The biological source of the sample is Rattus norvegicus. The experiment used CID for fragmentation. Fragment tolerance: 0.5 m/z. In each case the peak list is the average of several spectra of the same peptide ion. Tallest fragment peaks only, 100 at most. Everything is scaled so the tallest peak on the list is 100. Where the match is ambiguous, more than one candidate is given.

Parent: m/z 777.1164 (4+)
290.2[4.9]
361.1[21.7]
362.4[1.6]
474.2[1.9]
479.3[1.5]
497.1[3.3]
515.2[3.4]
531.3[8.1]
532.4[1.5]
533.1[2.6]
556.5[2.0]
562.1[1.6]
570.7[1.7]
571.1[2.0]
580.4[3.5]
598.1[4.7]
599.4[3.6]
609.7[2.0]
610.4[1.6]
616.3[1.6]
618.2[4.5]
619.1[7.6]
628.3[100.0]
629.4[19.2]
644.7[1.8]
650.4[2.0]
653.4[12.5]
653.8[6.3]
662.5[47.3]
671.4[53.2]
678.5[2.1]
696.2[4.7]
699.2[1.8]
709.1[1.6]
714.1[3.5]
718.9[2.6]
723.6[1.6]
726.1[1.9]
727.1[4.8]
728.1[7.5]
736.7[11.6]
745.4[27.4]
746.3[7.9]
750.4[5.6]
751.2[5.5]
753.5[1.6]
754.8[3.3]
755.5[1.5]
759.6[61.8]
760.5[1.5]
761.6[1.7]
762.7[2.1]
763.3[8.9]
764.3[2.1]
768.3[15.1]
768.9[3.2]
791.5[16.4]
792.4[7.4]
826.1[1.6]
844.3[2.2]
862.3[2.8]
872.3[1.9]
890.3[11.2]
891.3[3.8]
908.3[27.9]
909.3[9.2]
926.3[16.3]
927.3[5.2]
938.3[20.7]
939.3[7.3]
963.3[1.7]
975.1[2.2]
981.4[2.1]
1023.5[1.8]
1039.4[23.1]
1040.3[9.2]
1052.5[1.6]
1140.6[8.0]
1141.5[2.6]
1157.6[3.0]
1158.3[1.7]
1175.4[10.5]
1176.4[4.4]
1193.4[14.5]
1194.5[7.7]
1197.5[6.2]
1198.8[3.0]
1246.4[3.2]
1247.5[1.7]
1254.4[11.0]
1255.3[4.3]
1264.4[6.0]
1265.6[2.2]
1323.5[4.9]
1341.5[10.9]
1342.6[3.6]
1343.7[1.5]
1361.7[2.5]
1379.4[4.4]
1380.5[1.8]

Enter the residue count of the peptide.
The peptide has 28 residues.

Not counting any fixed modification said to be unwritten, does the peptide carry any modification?
Yes. To report: oxidation on M21.

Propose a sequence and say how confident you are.
CDIDIRKDLYANNVMSGGTTM(+15.99)YPGIADR (confidence 99%)

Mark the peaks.
290.2 y2, 361.1 y3, 531.3 y5, 532.4 y5 13C, 628.3 y6, 629.4 y6 13C, 653.8 b11^2, 671.4 y13^2, 736.7 y14^2, 768.3 b13^2, 791.5 y7 or y22-H2O^3, 844.3 b7, 926.3 b16^2, 938.3 y8, 939.3 y8 13C, 1039.4 y9, 1040.3 y9 13C, 1140.6 y10, 1141.5 y10 13C, 1197.5 y11, 1254.4 y12, 1255.3 y12 13C, 1323.5 y13-H2O, 1341.5 y13, 1342.6 y13 13C

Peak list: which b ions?
b7, b11, b13 and b16.

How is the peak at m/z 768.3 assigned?
You are looking at b13^2 at m/z 768.3, which corresponds to the first 13 residues (CDIDIRKDLYANN), charge 2+.